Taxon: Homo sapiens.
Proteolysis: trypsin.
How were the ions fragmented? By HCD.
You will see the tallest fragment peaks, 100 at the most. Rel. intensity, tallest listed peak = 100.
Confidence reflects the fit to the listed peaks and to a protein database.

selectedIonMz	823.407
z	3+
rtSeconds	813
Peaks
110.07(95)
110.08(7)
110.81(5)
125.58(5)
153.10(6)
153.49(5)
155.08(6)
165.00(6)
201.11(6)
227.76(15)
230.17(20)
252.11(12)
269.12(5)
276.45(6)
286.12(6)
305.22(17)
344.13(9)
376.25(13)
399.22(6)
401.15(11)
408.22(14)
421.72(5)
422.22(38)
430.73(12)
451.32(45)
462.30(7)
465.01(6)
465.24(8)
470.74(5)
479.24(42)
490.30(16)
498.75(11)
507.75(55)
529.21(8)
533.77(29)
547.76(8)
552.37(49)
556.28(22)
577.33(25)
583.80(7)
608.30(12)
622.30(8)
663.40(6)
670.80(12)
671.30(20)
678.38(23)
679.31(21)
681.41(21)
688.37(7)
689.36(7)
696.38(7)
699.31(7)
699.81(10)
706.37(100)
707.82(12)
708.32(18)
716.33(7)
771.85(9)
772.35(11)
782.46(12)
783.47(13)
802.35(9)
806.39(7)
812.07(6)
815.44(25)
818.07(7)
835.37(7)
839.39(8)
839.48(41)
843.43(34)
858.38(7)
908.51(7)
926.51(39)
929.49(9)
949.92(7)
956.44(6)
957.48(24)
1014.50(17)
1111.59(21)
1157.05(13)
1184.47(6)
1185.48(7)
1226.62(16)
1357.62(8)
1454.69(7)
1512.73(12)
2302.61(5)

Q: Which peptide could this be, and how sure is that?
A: {"(tmtpro)-ANSEHNGPMDGQSGTETK(tmtpro)": 0.99}

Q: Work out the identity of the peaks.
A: 451.32 (y1) | 552.37 (y2) | 681.41 (y3) | 782.46 (y4) | 839.48 (y5) | 926.51 (y6) | 1111.59 (y8) | 1226.62 (y9) | 376.25 (b1) | 490.30 (b2) | 577.33 (b3) | 706.37 (b4) | 843.43 (b5) | 422.22 (b5++) | 957.48 (b6) | 479.24 (b6++) | 1014.50 (b7) | 507.75 (b7++) | 556.28 (b8++) | 1357.62 (b10) | 679.31 (b10++) | 707.82 (b11++) | 771.85 (b12++) | 663.40 (y3-H2O) | 908.51 (y6-H2O) | 688.37 (b4-H2O) | 498.75 (b7-H2O++) | 547.76 (b8-NH3++) | 670.80 (b10-NH3++) | 699.31 (b11-NH3++) | 835.37 (b14-NH3++) | 949.92 (b16-H2O++) | 462.30 (a2) | 678.38 (a4) | 815.44 (a5) | 155.08 (int(GP)) | 252.11 (int(HN)) | 269.12 (int(NGP)) | 286.12 (int(GPM)) | 344.13 (int(PMD)) | 401.15 (int(GPMD)) | 529.21 (int(PMDGQ)) | 110.07 (immonium H) | 305.22 (whole tag) | 671.30 (b10-NH3++ isotope) | 699.81 (b11-NH3++ isotope) | 708.32 (b11++ isotope) | 772.35 (b12++ isotope)